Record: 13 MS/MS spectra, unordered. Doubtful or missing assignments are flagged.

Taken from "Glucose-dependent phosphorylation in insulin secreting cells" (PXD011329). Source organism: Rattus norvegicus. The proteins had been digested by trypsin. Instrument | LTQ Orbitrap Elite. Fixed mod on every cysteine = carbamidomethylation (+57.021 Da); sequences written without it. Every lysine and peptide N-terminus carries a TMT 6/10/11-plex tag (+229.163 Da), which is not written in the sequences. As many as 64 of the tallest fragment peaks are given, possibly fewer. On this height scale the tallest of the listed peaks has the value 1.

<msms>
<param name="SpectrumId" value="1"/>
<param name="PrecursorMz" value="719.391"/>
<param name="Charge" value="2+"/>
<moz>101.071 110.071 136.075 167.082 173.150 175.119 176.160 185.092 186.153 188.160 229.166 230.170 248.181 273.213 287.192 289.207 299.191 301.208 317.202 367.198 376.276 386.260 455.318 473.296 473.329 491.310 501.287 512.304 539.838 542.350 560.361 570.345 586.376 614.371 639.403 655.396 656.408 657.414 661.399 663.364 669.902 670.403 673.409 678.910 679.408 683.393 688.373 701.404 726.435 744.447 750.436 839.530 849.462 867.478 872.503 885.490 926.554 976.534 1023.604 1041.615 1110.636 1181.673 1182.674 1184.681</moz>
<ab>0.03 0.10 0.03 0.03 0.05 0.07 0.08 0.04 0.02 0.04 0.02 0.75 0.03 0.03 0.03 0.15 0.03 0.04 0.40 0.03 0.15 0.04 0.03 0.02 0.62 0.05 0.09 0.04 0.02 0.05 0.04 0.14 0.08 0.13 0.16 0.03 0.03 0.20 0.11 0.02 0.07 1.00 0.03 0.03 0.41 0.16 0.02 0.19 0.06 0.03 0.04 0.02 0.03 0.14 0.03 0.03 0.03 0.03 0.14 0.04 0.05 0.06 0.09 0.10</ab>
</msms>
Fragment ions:
376.276: y1
473.329: y2
560.361: y3
657.414: y4
317.202: b1
501.287: b3
614.371: b4
455.318: y2-H2O
542.350: y3-H2O
639.403: y4-H2O
726.435: y5-H3PO4
926.554: y7-H3PO4
1023.604: y8-H3PO4
512.304: y8-H3PO4++
683.393: b5-H3PO4
867.478: b7-H3PO4
289.207: a1
386.260: a2
473.296: a3
586.376: a4
670.403: precursor-H3PO4++
167.082: internal PS-H2O
185.092: internal PS
230.170: intact tag
Sequence: SPSLS[+79.9663]PSPK (55%) / SPSLSPS[+79.9663]PK (40%)

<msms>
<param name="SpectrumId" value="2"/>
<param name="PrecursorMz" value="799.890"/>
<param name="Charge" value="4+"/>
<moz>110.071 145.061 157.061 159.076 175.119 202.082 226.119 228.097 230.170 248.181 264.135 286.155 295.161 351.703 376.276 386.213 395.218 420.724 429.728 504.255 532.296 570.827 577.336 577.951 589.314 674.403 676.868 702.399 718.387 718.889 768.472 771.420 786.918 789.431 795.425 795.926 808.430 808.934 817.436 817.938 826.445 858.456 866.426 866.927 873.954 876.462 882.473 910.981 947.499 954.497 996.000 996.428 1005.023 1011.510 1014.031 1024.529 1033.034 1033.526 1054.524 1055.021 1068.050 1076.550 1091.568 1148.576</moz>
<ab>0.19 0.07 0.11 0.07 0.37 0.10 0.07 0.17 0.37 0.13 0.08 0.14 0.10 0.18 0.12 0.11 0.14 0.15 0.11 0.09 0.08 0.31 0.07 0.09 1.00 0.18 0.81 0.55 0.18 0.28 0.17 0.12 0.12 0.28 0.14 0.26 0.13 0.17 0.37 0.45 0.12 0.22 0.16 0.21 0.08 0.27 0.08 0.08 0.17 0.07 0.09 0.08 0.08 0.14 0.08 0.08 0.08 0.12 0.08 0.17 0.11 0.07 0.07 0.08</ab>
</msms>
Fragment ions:
175.119: y1
768.472: y7
570.827: y10++
676.868: y12++
866.426: y15++
577.951: y15+++
532.296: b3
589.314: b4
702.399: b5
789.431: b6
876.462: b7
947.499: b8
1148.576: b11
718.387: y13-H3PO4++
817.436: y15-H3PO4++
771.420: b6-H2O
858.456: b7-H2O
674.403: a5
145.061: internal SG
159.076: internal SA
202.082: internal NS
230.170: intact tag
718.889: y13-H3PO4++ M+1
817.938: y15-H3PO4++ M+1
866.927: y15++ M+1
Sequence: TNSGISSASGGSTEPTT[+79.9663]PDSERPAQALLR (95%)

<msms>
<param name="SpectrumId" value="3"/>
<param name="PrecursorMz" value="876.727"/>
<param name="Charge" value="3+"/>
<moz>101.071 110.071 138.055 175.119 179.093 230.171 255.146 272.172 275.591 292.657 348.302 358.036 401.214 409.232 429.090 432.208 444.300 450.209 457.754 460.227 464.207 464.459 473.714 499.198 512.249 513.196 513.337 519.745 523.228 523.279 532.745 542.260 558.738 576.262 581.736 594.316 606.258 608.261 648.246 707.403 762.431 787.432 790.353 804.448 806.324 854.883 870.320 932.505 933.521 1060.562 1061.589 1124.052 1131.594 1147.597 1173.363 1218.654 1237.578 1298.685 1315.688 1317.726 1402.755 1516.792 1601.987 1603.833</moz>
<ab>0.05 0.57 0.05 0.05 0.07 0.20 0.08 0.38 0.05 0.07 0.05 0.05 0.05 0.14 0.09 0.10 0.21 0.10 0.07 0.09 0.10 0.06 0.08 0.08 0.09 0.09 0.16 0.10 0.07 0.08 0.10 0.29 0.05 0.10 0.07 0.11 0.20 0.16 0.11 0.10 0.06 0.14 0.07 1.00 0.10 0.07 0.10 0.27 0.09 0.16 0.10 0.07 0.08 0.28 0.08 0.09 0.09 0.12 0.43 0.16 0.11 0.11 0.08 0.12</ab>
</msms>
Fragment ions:
175.119: y1
272.172: y2
409.232: y3
523.279: y4
594.316: y5
707.403: y6
804.448: y7
932.505: y8
1060.562: y9
1147.597: y10
1218.654: y11
1315.688: y12
513.196: b6++
255.146: y2-NH3
787.432: y7-NH3
1298.685: y12-NH3
606.258: b3-H3PO4
790.353: b5-H3PO4
870.320: b5-H2O
464.207: b6-H3PO4++
608.261: b9-H3PO4++
648.246: b9-H2O++
512.249: internal PASQQ
523.228: internal PSHSN
101.071: imm. Q
110.071: imm. H
230.171: intact tag
Sequence: M[+15.9949]CS[+79.9663]PSHSNSPASQQPLANHPR (95%)

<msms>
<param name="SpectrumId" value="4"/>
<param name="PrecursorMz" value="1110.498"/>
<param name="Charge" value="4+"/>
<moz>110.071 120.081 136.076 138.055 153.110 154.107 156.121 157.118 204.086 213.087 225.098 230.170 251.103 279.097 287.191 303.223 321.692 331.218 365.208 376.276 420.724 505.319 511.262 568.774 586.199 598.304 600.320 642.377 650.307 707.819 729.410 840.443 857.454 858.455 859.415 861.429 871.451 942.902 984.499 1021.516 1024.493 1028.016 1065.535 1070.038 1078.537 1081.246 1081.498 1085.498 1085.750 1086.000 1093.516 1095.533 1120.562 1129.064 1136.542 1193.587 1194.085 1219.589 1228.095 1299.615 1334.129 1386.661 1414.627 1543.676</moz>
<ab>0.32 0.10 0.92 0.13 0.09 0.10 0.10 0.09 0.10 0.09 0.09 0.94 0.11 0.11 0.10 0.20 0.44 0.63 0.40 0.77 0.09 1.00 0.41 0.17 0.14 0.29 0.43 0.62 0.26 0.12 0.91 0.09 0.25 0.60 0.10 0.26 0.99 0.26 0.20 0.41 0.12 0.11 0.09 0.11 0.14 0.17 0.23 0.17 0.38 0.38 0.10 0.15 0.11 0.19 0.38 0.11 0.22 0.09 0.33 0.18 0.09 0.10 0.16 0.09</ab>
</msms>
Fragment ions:
376.276: y1
505.319: y2
642.377: y3
321.692: y3++
729.410: y4
365.208: y4++
858.455: y5
1021.516: y6
511.262: y6++
1136.542: y7
568.774: y7++
1299.615: y8
650.307: y8++
1414.627: y9
707.819: y9++
1543.676: y10
942.902: y13++
331.218: b1
600.320: b4
861.429: b6
1024.493: b7
1095.533: b8
1386.661: b10
840.443: y5-H2O
420.724: y5-H2O++
303.223: a1
1086.000: precursor-H3PO4++++
213.087: internal PD
225.098: internal SH
251.103: internal DY-CO
279.097: internal DY
586.199: internal PDEED
110.071: imm. H
120.081: imm. F
136.076: imm. Y
230.170: intact tag
Sequence: TPGDFNYAYQKPESTTES[+79.9663]PDEEDYDYESHEK (65%) / TPGDFNYAYQKPES[+79.9663]TTESPDEEDYDYESHEK (15%) / TPGDFNYAYQKPEST[+79.9663]TESPDEEDYDYESHEK (5%) / TPGDFNYAYQKPESTT[+79.9663]ESPDEEDYDYESHEK (5%)

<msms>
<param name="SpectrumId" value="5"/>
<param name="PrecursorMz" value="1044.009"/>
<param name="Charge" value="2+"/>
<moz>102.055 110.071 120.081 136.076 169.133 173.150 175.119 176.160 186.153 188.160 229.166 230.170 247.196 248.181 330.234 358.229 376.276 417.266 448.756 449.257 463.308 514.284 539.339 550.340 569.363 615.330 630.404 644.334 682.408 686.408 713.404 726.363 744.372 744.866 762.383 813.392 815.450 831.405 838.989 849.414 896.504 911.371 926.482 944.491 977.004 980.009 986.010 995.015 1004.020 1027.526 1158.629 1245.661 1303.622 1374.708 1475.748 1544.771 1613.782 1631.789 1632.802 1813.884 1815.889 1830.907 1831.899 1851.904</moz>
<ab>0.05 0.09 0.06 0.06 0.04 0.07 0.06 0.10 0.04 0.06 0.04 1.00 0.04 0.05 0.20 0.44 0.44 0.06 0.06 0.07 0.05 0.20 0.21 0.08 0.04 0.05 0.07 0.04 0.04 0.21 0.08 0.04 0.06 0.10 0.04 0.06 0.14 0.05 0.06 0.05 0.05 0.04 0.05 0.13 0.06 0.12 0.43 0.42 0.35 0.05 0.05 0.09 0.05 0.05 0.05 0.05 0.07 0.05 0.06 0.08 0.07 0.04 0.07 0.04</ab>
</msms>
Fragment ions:
376.276: y1
539.339: y2
686.408: y3
815.450: y4
944.491: y5
1158.629: y7
1245.661: y8
1374.708: y9
1475.748: y10
358.229: b1
926.482: y5-H2O
1027.526: y6-H2O
1544.771: y11-H3PO4
1631.789: y12-H3PO4
514.284: b3-H3PO4
615.330: b4-H3PO4
744.372: b5-H3PO4
831.405: b6-H3PO4
911.371: b6-H2O
1303.622: b10-H3PO4
330.234: a1
417.266: a2
995.015: precursor-H3PO4++
102.055: imm. E
120.081: imm. F
136.076: imm. Y
230.170: intact tag
1632.802: y12-H3PO4 M+1
Sequence: QSS[+79.9663]TESITEEFYK (80%) / QS[+79.9663]STESITEEFYK (15%)

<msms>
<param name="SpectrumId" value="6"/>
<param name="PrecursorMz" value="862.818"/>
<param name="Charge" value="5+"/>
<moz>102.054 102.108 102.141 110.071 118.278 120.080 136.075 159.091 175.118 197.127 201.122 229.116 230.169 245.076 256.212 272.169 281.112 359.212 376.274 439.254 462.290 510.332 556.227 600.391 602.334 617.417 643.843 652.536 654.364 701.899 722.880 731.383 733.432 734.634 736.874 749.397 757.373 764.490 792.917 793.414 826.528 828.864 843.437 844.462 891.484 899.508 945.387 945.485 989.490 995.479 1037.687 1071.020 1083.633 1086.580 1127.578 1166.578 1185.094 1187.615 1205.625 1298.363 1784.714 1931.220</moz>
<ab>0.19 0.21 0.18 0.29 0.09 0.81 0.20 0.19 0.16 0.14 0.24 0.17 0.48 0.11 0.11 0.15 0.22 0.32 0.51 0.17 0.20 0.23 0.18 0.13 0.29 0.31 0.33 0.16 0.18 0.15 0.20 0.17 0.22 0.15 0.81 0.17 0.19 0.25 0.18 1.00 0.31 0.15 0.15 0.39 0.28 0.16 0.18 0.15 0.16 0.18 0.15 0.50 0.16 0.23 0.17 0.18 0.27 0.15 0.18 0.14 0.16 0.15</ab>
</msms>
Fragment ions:
733.432: y4
1205.625: y8
359.212: b1
757.373: b4
643.843: b7++
736.874: b9++
793.414: b10++
891.484: b12++
1071.020: b15++
1127.578: b16++
1185.094: b17++
844.462: y5-H2O
1187.615: y8-H2O
439.254: internal ELPV
556.227: internal PVEDD
600.391: internal LEK
602.334: internal EKD
731.383: internal EKDE
102.054: imm. E
159.091: imm. W
230.169: intact tag
Sequence: EPWDGKDGELPVEDDIDLS[+79.9663]DVELDDLEKDEL (90%)

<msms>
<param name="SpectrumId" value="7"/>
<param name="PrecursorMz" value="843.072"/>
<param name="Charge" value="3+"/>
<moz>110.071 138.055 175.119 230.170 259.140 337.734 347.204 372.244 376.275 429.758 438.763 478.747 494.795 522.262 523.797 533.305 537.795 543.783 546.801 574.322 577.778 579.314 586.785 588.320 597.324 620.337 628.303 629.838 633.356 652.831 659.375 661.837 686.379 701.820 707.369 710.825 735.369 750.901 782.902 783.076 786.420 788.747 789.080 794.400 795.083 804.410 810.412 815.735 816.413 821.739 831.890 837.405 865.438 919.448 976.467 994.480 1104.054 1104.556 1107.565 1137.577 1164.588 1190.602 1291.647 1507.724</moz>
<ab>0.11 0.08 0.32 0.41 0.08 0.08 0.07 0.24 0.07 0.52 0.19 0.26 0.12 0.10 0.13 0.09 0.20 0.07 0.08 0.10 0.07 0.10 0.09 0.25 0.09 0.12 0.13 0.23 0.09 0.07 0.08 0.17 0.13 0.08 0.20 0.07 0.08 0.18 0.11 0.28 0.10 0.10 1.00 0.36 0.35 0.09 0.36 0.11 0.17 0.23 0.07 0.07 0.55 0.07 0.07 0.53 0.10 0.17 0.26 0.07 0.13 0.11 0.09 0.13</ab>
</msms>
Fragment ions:
175.119: y1
347.204: y3
533.305: y5
620.337: y6
707.369: y7
794.400: y8
865.438: y9
994.480: y10
1107.565: y11
337.734: b2++
478.747: b4++
522.262: b5++
586.785: b6++
710.825: b8++
831.890: b10++
259.140: y2-NH3
976.467: y10-H2O
1190.602: y12-CH4SO
1291.647: y13-CH4SO
1507.724: y15-CH4SO
372.244: b3-H3PO4++
429.758: b4-H3PO4++
537.795: b6-H3PO4++
577.778: b6-H2O++
588.320: b7-H3PO4++
628.303: b7-H2O++
661.837: b8-H3PO4++
701.820: b8-H2O++
782.902: b10-H3PO4++
810.412: precursor-H3PO4+++
821.739: precursor-CH4SO+++
230.170: intact tag
Sequence: SKS[+79.9663]DSETM[+15.9949]IEASSSSVATR (75%) / S[+79.9663]KSDSETM[+15.9949]IEASSSSVATR (20%)

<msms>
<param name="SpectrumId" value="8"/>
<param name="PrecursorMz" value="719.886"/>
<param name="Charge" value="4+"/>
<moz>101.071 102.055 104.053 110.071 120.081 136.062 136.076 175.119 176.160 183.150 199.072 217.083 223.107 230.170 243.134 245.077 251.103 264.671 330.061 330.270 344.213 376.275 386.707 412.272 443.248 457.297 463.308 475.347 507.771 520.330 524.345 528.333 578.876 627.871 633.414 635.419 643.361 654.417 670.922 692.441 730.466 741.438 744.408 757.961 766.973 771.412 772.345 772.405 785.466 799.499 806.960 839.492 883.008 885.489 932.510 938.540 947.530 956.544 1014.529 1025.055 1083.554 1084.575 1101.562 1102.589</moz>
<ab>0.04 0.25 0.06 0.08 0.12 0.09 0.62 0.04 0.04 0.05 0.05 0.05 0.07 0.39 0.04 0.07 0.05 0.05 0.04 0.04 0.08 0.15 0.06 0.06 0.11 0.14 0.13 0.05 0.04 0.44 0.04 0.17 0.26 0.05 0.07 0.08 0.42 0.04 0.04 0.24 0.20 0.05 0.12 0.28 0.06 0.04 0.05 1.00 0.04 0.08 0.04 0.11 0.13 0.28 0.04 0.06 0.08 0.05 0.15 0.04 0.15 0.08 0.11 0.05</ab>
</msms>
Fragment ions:
376.275: y1
463.308: y2
520.330: y3
633.414: y4
730.466: y5
627.871: y7++
344.213: b1
457.297: b2
528.333: b3
643.361: b4
772.405: b5
885.489: b6
1014.529: b7
1101.562: b8
578.876: y7-H3PO4++
635.419: y8-H3PO4++
692.441: y9-H3PO4++
757.961: y10-H3PO4++
839.492: y11-H3PO4++
883.008: y12-H3PO4++
947.530: y13-H3PO4++
1083.554: b8-H2O
744.408: a5
199.072: internal ES-H2O
217.083: internal ES
223.107: internal SY-CO
243.134: internal EI
245.077: internal DE
251.103: internal SY
102.055: imm. E
104.053: imm. M
136.076: imm. Y
230.170: intact tag
Sequence: NLADEIESYMNLKS[+79.9663]PLGSK (99%)

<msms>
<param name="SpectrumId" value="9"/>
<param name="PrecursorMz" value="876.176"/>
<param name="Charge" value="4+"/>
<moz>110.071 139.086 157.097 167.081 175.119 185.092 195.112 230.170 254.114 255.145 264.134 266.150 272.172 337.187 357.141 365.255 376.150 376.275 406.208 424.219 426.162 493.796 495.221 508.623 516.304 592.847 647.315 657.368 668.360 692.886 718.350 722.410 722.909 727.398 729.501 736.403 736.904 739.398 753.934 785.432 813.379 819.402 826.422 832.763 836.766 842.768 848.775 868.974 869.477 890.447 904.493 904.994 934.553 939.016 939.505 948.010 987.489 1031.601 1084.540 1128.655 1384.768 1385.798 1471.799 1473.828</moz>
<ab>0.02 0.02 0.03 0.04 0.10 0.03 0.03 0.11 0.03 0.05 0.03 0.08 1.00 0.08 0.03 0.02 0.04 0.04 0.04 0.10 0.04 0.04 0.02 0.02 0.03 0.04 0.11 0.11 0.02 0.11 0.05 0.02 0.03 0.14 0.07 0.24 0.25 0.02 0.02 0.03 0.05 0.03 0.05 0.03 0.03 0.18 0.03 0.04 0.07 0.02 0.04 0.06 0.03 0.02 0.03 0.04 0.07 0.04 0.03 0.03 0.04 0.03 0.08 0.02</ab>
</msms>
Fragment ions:
175.119: y1
272.172: y2
647.315: y5
718.350: y6
819.402: y7
987.489: y9
1084.540: y10
729.501: b3
365.255: b3++
493.796: b5++
592.847: b7++
657.368: b8++
1384.768: b9
692.886: b9++
1471.799: b10
736.403: b10++
868.974: b13++
904.493: b14++
948.010: b15++
255.145: y2-NH3
727.398: b10-H2O++
157.097: internal SP-CO
167.081: internal SP-H2O
185.092: internal SP
195.112: internal PP
266.150: internal PPA
337.187: internal PPAA
357.141: internal PSGD
376.150: internal PYD
424.219: internal PPAAS
230.170: intact tag
736.904: b10++ M+1
869.477: b13++ M+1
904.994: b14++ M+1
Sequence: AAKPCPTEASPPAASPSGDS[+79.9663]PPATAPYDPR (75%) / AAKPCPTEASPPAASPS[+79.9663]GDSPPATAPYDPR (15%) / AAKPCPTEASPPAAS[+79.9663]PSGDSPPATAPYDPR (10%)

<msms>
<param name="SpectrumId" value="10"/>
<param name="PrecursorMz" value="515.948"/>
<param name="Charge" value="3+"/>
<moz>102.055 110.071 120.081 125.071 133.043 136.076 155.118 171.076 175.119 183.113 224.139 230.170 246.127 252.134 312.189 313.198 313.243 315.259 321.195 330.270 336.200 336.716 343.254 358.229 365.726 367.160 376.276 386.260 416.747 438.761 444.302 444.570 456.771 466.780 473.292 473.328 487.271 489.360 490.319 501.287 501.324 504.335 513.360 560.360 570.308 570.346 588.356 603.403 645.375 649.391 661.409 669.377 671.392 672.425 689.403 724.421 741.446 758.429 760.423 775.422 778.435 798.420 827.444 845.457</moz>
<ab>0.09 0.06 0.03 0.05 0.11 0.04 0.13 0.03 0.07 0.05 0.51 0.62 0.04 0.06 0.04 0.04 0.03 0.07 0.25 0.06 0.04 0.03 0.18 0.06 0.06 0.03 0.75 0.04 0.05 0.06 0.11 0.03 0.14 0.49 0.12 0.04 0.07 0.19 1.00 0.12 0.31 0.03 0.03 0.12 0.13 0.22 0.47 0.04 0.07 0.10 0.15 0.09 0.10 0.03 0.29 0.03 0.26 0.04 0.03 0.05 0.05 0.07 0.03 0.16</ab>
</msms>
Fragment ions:
376.276: y1
490.319: y2
603.403: y3
343.254: b1
444.302: b2
501.324: b3
588.356: b4
689.403: b5
473.292: y2-NH3
672.425: y4-H3PO4
336.716: y4-H3PO4++
570.346: b4-H2O
671.392: b5-H2O
758.429: b6-H2O
845.457: b7-H3PO4
315.259: a1
473.328: a3
560.360: a4
661.409: a5
230.170: intact tag
Sequence: LTGSTSS[+79.9663]LNK (80%) / LTGSTS[+79.9663]SLNK (15%)

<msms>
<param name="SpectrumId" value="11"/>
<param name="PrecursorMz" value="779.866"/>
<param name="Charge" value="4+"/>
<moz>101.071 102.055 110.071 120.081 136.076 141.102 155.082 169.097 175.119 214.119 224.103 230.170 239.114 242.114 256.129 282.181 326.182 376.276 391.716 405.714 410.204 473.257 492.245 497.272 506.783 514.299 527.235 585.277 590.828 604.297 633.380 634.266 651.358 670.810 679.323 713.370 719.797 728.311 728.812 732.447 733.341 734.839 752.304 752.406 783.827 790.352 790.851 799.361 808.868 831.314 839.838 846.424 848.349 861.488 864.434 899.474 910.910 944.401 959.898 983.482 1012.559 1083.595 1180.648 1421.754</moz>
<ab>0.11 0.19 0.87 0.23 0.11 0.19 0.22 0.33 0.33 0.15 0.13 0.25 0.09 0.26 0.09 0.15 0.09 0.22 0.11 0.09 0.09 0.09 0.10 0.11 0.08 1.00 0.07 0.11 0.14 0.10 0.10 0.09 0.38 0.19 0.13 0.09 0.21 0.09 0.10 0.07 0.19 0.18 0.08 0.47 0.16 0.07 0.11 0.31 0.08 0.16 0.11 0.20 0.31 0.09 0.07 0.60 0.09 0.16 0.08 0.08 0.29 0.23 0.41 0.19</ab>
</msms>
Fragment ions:
175.119: y1
514.299: y4
651.358: y5
326.182: y5++
752.406: y6
899.474: y7
1012.559: y8
506.783: y8++
1083.595: y9
1180.648: y10
590.828: y10++
1421.754: y13
831.314: b5
944.401: b6
634.266: b9++
719.797: b11++
783.827: b12++
848.349: b13++
497.272: y4-NH3
473.257: b3-H3PO4
604.297: b4-H3PO4
733.341: b5-H3PO4
846.424: b6-H3PO4
983.482: b7-H3PO4
492.245: b7-H3PO4++
585.277: b9-H3PO4++
670.810: b11-H3PO4++
734.839: b12-H3PO4++
799.361: b13-H3PO4++
839.838: b13-NH3++
959.898: b16-H2O++
141.102: internal PA-CO
155.082: internal PG
169.097: internal PA
224.103: internal PGS-H2O
239.114: internal TH
242.114: internal PGS
256.129: internal SPA
282.181: internal PAL
410.204: internal PGSPA
101.071: imm. Q
102.055: imm. E
110.071: imm. H
120.081: imm. F
230.170: intact tag
Sequence: S[+79.9663]SSMELHGEGNQEPGSPALFTHPLER (60%) / SSS[+79.9663]MELHGEGNQEPGSPALFTHPLER (20%) / SS[+79.9663]SMELHGEGNQEPGSPALFTHPLER (20%)

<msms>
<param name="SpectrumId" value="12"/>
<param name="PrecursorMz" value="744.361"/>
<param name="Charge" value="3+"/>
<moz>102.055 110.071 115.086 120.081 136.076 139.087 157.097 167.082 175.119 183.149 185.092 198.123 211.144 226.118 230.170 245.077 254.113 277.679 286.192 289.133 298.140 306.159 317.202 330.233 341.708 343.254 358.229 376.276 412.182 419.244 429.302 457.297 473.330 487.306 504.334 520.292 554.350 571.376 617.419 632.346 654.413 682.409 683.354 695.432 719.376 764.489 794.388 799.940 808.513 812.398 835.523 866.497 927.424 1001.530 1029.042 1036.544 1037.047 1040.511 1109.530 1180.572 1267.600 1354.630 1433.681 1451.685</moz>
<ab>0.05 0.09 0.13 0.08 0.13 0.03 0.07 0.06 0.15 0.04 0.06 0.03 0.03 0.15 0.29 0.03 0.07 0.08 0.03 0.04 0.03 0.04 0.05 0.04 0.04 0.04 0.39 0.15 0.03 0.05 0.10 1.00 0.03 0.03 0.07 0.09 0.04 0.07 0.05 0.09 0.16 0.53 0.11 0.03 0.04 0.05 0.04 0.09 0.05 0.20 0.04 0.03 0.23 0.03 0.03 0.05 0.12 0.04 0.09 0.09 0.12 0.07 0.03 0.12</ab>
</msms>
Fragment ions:
175.119: y1
306.159: y2
419.244: y3
520.292: y4
683.354: y5
812.398: y6
927.424: y7
1040.511: y8
358.229: b1
457.297: b2
554.350: b3
682.409: b4
866.497: b6
289.133: y2-NH3
794.388: y6-H2O
1109.530: y9-H3PO4
1180.572: y10-H3PO4
1267.600: y11-H3PO4
1354.630: y12-H3PO4
1451.685: y13-H3PO4
330.233: a1
429.302: a2
654.413: a4
157.097: internal PS-CO
167.082: internal PS-H2O
185.092: internal PS
198.123: internal PQ-CO
226.118: internal PQ
245.077: internal DE
102.055: imm. E
136.076: imm. Y
230.170: intact tag
Sequence: QVPQPSSAS[+79.9663]LDEYTLMR (90%) / QVPQPSS[+79.9663]ASLDEYTLMR (5%)

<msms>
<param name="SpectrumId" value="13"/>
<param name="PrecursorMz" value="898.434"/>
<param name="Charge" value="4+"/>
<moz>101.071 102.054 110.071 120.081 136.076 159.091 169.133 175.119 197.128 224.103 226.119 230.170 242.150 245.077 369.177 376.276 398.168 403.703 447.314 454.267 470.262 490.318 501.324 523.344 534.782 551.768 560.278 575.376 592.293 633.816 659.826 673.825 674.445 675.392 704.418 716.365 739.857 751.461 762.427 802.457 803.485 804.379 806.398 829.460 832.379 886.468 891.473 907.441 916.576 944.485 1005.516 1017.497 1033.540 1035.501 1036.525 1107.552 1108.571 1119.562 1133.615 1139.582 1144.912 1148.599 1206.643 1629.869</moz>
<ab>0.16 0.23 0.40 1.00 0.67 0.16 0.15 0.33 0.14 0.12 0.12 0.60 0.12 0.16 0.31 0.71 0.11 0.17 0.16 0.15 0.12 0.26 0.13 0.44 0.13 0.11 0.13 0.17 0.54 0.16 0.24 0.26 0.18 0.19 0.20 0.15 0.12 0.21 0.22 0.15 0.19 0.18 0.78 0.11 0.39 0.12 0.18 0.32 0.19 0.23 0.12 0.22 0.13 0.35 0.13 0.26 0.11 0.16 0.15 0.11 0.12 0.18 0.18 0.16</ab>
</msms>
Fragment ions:
175.119: y1
806.398: y6
403.703: y6++
907.441: y7
1035.501: y8
1148.599: y9
1629.869: y14
501.324: b3
675.392: b5
762.427: b6
891.473: b7
1005.516: b8
1119.562: b9
1017.497: y8-H2O
369.177: internal PSSP
470.262: internal DILQ
101.071: imm. Q
102.054: imm. E
120.081: imm. F
230.170: intact tag
Sequence: IASSSSENNFLSGS[+79.9663]PSSPVGDILQTPQFQMR (40%) / IASSSSENNFLSGSPSS[+79.9663]PVGDILQTPQFQMR (35%) / IASSSSENNFLS[+79.9663]GSPSSPVGDILQTPQFQMR (10%) / IASSSSENNFLSGSPS[+79.9663]SPVGDILQTPQFQMR (10%)